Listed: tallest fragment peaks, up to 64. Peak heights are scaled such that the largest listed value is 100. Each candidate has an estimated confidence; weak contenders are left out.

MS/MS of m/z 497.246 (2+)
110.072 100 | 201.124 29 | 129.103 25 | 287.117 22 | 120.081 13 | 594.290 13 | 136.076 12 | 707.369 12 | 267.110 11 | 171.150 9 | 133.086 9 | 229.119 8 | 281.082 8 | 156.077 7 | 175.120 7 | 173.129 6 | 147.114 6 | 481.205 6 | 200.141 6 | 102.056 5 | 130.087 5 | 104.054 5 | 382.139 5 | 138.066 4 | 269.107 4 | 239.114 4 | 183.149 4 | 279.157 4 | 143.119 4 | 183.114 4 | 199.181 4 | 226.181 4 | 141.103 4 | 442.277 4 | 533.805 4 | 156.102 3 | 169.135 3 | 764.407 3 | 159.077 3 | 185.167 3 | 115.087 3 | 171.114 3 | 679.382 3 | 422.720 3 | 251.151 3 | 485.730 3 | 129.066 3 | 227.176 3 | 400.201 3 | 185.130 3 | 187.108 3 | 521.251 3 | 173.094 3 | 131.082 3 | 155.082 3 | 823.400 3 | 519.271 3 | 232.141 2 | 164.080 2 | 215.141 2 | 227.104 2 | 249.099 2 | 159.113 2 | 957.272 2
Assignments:
y2 +HM 287.117
y3 +L 400.201
b2 +HE 267.110
b3 +D 382.139
b4 +V 481.205
b5 +L 594.290
b6 +L 707.369
b7++ +H 422.720
y2-H2O 269.107
b2-H2O 249.099
a2 239.114
a6 679.382
internal LL-CO 199.181
internal LL 227.176
internal LH 251.151
immonium E 102.056
immonium M 104.054
immonium H 110.072
Peptide: HEDVLLHM (0.99)
Mods: none
Formula: C43H68N12O13S
Monoisotopic mass: 992.4750 Da
Matched intensity: 45%
Cleavages seen: 6 of 7
Neutral mass: 992.477 Da
Specificity: one end was not made by the enzyme

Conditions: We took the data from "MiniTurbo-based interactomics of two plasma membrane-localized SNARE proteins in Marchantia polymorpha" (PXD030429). Source organism: Marchantia polymorpha. Digestion enzyme: trypsin. Recorded with HCD fragmentation (instrument: Q Exactive).